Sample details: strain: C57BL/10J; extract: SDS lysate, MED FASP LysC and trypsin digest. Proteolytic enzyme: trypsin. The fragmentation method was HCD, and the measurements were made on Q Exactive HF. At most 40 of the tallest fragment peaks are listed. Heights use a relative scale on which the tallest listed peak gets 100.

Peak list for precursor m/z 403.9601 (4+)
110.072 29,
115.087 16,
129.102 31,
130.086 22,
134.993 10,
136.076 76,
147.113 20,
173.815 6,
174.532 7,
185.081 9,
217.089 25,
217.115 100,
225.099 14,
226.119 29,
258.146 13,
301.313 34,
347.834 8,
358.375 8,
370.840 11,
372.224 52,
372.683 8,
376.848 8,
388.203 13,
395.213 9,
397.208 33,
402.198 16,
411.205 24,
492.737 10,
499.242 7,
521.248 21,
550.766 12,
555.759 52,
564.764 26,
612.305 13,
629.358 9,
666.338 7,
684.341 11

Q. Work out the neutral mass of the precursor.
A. Multiplying (m/z − 1.00728) by 4 gives a neutral mass of 1611.811 Da.

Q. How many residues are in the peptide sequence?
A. The peptide has 14 residues.

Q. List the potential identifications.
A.
* SHTRTTHYGSLPQK - near certain

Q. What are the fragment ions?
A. 136.076 -> Imm-Y; 372.224 -> y3+; 555.759 -> b10-H2O++; 129.102 -> y1-H2O+; 110.072 -> Imm-H; 226.119 -> internal PQ; 564.764 -> b10++; 411.205 -> b7++; 130.086 -> y1-NH3+; 521.248 -> b9++; 147.113 -> y1+; 402.198 -> b7-H2O++; 225.099 -> b2+; 258.146 -> y2-NH3+; 612.305 -> b11-H2O++; 388.203 -> y7-NH3++; 684.341 -> b6+; 492.737 -> b8++; 629.358 -> y6+; 395.213 -> internal HTR; 376.848 -> b10+++; 347.834 -> b9+++; 666.338 -> b6-H2O+

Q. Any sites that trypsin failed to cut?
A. No cut occurred after R4, so the count is 1.

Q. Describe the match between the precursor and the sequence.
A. We calculate m/z 403.9602, so the error is -0.3 ppm.